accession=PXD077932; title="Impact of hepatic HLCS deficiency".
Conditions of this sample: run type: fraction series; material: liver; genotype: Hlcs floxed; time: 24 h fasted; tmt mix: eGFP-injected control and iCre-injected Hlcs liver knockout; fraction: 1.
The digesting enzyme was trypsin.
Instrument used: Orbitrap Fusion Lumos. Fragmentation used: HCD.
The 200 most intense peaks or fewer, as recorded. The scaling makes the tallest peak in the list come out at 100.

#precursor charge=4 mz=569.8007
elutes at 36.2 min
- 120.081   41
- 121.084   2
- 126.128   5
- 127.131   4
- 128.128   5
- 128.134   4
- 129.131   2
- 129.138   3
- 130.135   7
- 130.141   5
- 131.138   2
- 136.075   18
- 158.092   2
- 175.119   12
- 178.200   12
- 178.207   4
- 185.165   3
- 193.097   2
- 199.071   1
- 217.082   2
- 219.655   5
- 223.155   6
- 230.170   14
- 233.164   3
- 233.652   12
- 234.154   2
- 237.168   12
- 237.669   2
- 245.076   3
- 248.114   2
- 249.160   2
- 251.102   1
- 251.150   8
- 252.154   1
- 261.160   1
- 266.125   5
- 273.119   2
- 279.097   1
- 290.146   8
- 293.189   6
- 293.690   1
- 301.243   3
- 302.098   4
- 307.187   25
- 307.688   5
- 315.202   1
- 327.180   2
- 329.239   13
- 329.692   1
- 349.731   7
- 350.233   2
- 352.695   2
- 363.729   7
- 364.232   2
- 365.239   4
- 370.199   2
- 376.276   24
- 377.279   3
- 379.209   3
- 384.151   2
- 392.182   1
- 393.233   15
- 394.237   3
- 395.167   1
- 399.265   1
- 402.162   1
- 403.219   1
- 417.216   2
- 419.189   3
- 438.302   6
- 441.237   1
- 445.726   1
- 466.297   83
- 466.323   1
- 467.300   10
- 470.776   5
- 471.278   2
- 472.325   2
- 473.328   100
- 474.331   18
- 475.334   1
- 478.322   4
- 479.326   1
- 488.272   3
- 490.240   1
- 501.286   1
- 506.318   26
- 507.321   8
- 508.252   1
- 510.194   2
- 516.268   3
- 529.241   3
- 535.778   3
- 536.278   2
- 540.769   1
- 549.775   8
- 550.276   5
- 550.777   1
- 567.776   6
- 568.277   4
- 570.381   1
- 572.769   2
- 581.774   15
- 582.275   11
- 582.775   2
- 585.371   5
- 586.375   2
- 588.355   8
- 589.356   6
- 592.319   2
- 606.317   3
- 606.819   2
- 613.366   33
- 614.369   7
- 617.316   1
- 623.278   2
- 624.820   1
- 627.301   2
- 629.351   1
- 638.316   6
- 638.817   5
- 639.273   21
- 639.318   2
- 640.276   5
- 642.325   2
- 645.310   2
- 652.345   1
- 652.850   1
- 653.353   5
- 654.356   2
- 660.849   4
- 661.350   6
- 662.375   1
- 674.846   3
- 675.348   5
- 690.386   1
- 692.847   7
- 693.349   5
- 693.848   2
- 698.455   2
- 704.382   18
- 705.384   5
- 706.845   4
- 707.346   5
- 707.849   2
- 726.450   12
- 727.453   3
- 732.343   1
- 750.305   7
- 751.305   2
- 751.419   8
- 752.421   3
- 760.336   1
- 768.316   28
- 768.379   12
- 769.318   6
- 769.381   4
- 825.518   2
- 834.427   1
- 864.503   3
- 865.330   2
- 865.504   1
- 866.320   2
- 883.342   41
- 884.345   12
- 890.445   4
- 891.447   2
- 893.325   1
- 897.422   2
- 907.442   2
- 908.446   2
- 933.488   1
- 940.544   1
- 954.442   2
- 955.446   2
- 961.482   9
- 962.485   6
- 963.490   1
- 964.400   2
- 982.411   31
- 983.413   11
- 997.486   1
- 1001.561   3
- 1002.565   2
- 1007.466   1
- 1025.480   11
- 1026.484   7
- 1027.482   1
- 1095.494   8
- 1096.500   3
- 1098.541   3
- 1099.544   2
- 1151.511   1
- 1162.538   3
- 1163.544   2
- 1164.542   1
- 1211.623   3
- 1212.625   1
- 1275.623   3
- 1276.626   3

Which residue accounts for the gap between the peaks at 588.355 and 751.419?
Spacing 163.064 -> tyrosine (Y), residue mass 163.063.

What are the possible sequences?
(tmt)-YLM(ox)DEGAHLHIYDPK(tmt) (confident, 99%)

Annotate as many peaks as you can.
473.328 [y(2)] | 506.318 [b(2)] | 376.276 [y(1)] | 474.331 [y(2) 13C] | 136.075 [imm. Y] | 704.382 [b(4)-CH4SO] | 581.774 [b(8)^2] | 393.233 [b(1)] | 230.170 [whole tag] | 237.168 [y(2)^2] | 768.379 [b(4)] | 1025.480 [b(7)] | 582.275 [b(8)^2 13C] | 961.482 [b(7)-CH4SO] | 507.321 [b(2) 13C] | 588.355 [y(3)] | 751.419 [y(4)] | 1026.484 [b(7) 13C] | 130.135 [tag reporter] | 589.356 [b(3)-CH4SO] | 638.316 [b(9)^2] | 962.485 [b(7)-CH4SO 13C] | 638.817 [b(9)^2 13C] | 130.141 [tag reporter] | 126.128 [tag reporter] | 653.353 [b(3)] | 707.346 [b(10)^2 13C] | 705.384 [b(4)-CH4SO 13C] | 266.125 [int GAH] | 128.128 [tag reporter] | 706.845 [b(10)^2] | 365.239 [a(1)] | 127.131 [tag reporter] | 128.134 [tag reporter] | 478.322 [a(2)] | 769.381 [b(4) 13C] | 890.445 [b(6)-CH4SO] | 302.098 [int DEG] | 1001.561 [y(6)] | 752.421 [y(4) 13C] | 529.241 [int HIYD] | 1162.538 [b(8)] | 377.279 [y(1) 13C] | 1211.623 [b(9)-CH4SO] | 394.237 [b(1) 13C] | 1275.623 [b(9)] | 1098.541 [b(8)-CH4SO] | 129.138 [tag reporter] | 864.503 [y(5)] | 1276.626 [b(9) 13C] | 379.209 [int GAHL] | 364.232 [int LHI] | 131.138 [tag reporter] | 954.442 [b(6)] | 1099.544 [b(8)-CH4SO 13C] | 572.769 [b(8)-H2O^2] | 129.131 [tag reporter] | 1163.544 [b(8) 13C] | 639.318 [b(9)^2 13C2] | 582.775 [b(8)^2 13C2] | 654.356 [b(3) 13C] | 891.447 [b(6)-CH4SO 13C] | 955.446 [b(6) 13C] | 897.422 [b(5)] | 707.849 [b(10)^2 13C2] | 237.669 [y(2)^2 13C] | 1002.565 [y(6) 13C] | 865.504 [y(5) 13C] | 395.167 [int EGAH] | 997.486 [a(7)] | 1027.482 [b(7) 13C2] | 475.334 [y(2) 13C2] | 501.286 [y(6)^2] | 1007.466 [b(7)-H2O] | 392.182 [int IYD] | 479.326 [a(2) 13C] | 1212.625 [b(9)-CH4SO 13C] | 690.386 [y(10)^2] | 963.490 [b(7)-CH4SO 13C2] | 1164.542 [b(8) 13C2]
Further peaks fit a co-eluting peptide: (tmt)-VHFLVDEGYEDR, charge 3, m/z 569.96; its peaks: 175.119 [y(1)] | 290.146 [y(2)] | 419.189 [y(3)] | 466.297 [b(2)] | 613.366 [b(3)] | 639.273 [y(5)] | 726.450 [b(4)] | 768.316 [y(6)] | 825.518 [b(5)] | 883.342 [y(7)] | 940.544 [b(6)] | 982.411 [y(8)] | 1095.494 [y(9)]